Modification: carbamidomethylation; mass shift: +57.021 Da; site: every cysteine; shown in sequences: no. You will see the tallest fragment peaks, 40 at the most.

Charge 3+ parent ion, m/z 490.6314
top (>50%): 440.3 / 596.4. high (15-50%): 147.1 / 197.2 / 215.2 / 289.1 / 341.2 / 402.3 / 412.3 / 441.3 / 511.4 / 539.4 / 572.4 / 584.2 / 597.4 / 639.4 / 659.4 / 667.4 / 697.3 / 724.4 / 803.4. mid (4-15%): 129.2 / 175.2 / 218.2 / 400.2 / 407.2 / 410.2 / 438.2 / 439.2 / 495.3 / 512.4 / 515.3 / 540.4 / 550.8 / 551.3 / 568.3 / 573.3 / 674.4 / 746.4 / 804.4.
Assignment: RAIVVGAGSSGLIAAK
Posterior probability: 99%
Elemental formula: C64H116N20O19
Mass error: -0.1 ppm
Intensity explained: 69%
Source protein: 4-hydroxybenzoate brominase (decarboxylating) (Tery_3826, Q10Y04)
Location: 6-21
Species: Trichodesmium erythraeum
Neutral mass: 1468.872 Da
Order not fixed by the main ion series: R1-I3
Assigned peaks:
596.4  b6
440.3  b4
597.4  b6 13C
803.4  y9
539.4  b5
572.4  y6
341.2  b3
441.3  b4 13C
289.1  y3
639.4  a7
659.4  y7
402.3  y4
724.4  b8
667.4  b7
147.1  y1
746.4  y8
568.3  a6
573.3  y6 13C
218.2  y2
804.4  y9 13C
540.4  b5 13C
515.3  y5

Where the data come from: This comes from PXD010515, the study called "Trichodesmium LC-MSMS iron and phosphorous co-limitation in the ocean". Taxon: Trichodesmium erythraeum IMS101. The sample: strain: IMS101. The peptides result from digestion with trypsin. Spectrometer: Orbitrap Fusion. Fragment masses are of low resolution, good to about 0.5 m/z.